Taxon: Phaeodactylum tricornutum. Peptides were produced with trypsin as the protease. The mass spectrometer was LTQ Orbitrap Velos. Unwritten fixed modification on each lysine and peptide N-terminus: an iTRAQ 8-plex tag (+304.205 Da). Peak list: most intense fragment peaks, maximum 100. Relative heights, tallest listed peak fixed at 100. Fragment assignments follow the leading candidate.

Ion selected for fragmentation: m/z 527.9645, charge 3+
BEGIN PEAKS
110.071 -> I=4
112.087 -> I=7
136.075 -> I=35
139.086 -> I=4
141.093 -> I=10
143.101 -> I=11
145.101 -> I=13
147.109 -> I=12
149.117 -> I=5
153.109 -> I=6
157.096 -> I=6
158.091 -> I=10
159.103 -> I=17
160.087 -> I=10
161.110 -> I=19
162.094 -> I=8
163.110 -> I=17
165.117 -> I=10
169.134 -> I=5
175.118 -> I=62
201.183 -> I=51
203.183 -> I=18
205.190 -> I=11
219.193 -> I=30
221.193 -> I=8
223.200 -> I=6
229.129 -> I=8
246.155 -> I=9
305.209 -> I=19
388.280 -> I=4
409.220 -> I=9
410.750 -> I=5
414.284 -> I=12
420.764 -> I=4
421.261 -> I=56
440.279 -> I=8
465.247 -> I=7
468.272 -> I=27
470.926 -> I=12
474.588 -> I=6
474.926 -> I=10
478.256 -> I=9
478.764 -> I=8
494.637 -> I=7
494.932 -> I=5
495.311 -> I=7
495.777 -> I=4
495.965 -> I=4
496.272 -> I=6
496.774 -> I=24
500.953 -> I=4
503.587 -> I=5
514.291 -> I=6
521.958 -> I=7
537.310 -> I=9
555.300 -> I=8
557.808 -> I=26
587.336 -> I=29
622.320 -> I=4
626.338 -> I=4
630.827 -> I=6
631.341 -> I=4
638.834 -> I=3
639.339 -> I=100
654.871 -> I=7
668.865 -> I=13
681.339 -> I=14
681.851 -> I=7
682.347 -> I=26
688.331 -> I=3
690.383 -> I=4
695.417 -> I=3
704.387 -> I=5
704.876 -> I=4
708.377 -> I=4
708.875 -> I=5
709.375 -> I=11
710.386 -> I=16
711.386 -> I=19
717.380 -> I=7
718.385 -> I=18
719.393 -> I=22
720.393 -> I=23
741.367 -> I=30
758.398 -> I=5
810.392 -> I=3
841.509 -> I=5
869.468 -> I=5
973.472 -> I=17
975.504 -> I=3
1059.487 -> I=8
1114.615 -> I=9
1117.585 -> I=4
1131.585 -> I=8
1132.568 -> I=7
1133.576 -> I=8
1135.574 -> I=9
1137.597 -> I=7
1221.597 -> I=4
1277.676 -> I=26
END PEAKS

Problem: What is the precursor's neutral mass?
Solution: It comes to 1580.872 Da, via (m/z − 1.00728) × 3.

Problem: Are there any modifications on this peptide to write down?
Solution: No, nothing to report.

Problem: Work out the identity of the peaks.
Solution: 175.118 is y1+, 246.155 is y2+, 409.220 is y3+, 841.509 is y4+, 421.261 is y4++, 514.291 is y6++, 1114.615 is y7+, 557.808 is y7++, 468.272 is b1+, 555.300 is b2+, 626.338 is b3+, 741.367 is b4+, 587.336 is b5++, 668.865 is b6++, 704.387 is b7++, 158.091 is y1-NH3+, 229.129 is y2-NH3+, 440.279 is a1+, 521.958 is p-H2O+++, 112.087 is imm(R-NH3), 136.075 is imm(Y), 305.209 is cleaved tag

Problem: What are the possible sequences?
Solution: YSADKYAR, probability 99%

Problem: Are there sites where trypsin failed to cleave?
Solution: The sequence shows 1: after K5.

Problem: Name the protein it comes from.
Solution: Chlorophyll a-b binding protein, chloroplastic (PTTT1_LOCUS40179, A0A8J9X6J9), residues 78 to 85.

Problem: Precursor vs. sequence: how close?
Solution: Error -3.5 ppm vs. calculated m/z 527.9663.